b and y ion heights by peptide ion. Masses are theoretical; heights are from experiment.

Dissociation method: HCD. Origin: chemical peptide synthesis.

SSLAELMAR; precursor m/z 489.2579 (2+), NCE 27
175.071  16 [b2]
175.119  5 [y1]
246.156  7 [y2]
288.155  17 [b3]
359.193  8 [b4]
377.197  16 [y3]
402.226  7 [y7^2]
488.235  3 [b5]
490.281  34 [y4]
601.319  4 [b6]
619.323  65 [y5]
690.360  100 [y6]
803.444  27 [y7]
890.476  2 [y8]

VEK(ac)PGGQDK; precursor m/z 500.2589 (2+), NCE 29
147.113  2 [y1]
229.118  13 [b2]
262.140  2 [y2]
301.151  4 [y6^2]
386.203  24 [y7^2]
399.224  25 [b3]
447.220  3 [y4]
450.725  3 [y8^2]
504.241  7 [y5]
601.294  100 [y6]
771.400  23 [y7]
900.442  6 [y8]

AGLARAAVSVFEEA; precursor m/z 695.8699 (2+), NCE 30
129.066  1 [b2]
219.098  15 [y2]
242.150  3 [b3]
348.140  8 [y3]
399.235  5 [b9^2]
448.769  8 [b10^2]
469.288  4 [b5]
495.209  7 [y4]
522.303  7 [b11^2]
540.325  2 [b6]
586.825  5 [b12^2]
611.362  10 [b7]
710.431  36 [b8]
797.463  25 [b9]
896.531  100 [b10]
1043.600  39 [b11]
1172.642  41 [b12]

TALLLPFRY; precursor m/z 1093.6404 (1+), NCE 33
173.092  12 [b2]
286.176  100 [b3]
338.182  8 [y2]
399.260  77 [b4]
512.344  15 [b5]
582.303  50 [y4]
695.388  18 [y5]
808.472  8 [y6]
912.567  35 [b8]
992.593  5 [y8]

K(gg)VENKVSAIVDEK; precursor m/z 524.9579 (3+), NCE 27
147.113  25 [y1]
276.155  34 [y2]
302.171  4 [y5^2]
342.214  17 [b2]
357.201  8 [b5^2]
391.182  17 [y3]
406.735  30 [b6^2]
450.251  13 [b7^2]
471.256  13 [b3]
485.769  19 [b8^2]
490.251  36 [y4]
542.311  16 [b9^2]
551.809  11 [y10^2]
585.299  10 [b4]
603.335  30 [y5]
616.330  24 [y11^2]
649.359  23 [b11^2]
665.864  16 [y12^2]
674.372  34 [y6]
713.394  29 [b5]
761.404  100 [y7]
812.462  12 [b6]
860.472  15 [y8]
970.532  9 [b8]

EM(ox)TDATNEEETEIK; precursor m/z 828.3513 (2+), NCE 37
147.113  69 [y1]
260.197  96 [y2]
277.085  56 [b2]
378.133  9 [b3]
389.239  20 [y3]
490.287  100 [y4]
619.330  49 [y5]
748.372  44 [y6]
877.415  33 [y7]
991.458  49 [y8]
1092.505  62 [y9]
1163.543  38 [y10]
1278.570  24 [y11]
1379.617  24 [y12]

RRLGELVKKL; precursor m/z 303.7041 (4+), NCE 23
132.102  2 [y1]
157.108  1 [b2^2]
242.161  6 [b4^2]
244.184  2 [y4^2]
260.197  13 [y2]
300.726  4 [y5^2]
306.682  100 [b5^2]
360.905  21 [b9^3]
363.224  50 [b6^2]
388.292  20 [y3]
412.759  9 [b7^2]
476.806  24 [b8^2]
487.360  6 [y4]

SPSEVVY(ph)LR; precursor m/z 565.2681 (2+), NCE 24
175.119  6 [y1]
185.092  36 [b2]
272.124  10 [b3]
288.203  6 [y2]
315.654  1 [y4^2]
365.188  6 [y5^2]
401.167  28 [b4]
473.226  17 [y7^2]
500.235  32 [b5]
521.752  76 [y8^2]
531.233  39 [y3]
599.304  10 [b6]
630.301  100 [y4]
729.370  81 [y5]
842.333  2 [b7]
858.412  25 [y6]
945.444  68 [y7]
955.417  2 [b8]